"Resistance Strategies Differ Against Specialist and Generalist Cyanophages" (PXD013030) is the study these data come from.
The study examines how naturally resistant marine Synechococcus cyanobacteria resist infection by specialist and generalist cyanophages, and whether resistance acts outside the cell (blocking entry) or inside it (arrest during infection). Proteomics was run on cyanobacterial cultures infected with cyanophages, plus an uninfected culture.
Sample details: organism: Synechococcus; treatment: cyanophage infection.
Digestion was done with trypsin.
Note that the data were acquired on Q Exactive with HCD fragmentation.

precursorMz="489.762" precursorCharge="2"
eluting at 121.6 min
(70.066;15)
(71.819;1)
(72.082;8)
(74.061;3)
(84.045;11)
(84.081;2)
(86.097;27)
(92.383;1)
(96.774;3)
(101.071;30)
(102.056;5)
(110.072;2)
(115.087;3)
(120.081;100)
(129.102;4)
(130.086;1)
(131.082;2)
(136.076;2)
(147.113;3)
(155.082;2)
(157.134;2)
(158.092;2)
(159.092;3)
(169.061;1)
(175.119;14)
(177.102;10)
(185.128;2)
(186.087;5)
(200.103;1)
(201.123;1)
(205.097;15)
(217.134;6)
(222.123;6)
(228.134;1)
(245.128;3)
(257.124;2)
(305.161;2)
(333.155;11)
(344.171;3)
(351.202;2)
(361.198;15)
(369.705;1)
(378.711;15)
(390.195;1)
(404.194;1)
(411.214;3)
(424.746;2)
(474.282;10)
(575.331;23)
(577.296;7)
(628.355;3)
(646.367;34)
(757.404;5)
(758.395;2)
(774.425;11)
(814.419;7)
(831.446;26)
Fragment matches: 74.06 T immonium; 84.05 Q-NH3 immonium; 86.10 L/I immonium; 101.07 Q immonium; 120.08 F immonium; 158.09 y1-NH3; 159.09 W immonium; 175.12 y1; 177.10 a2; 186.09 int GQ; 200.10 int QA; 205.10 b2; 257.12 int GQA; 305.16 a3; 333.16 b3; 344.17 y2-NH3; 361.20 y2; 378.71 y6-H2O²⁺; 404.19 b4; 474.28 y3; 575.33 y4; 628.36 y5-H2O; 646.37 y5; 757.40 y6-NH3; 758.40 y6-NH3 isotope; 774.43 y6; 814.42 y7-NH3; 831.45 y7
Match: FGQATLWR, very high
Modified residues: none
Calculated mass: 977.5083 Da
Matched intensity: 81%
Bonds covered: 7 of 7
Observed mass: 977.509 Da
Residues the ladder does not order: none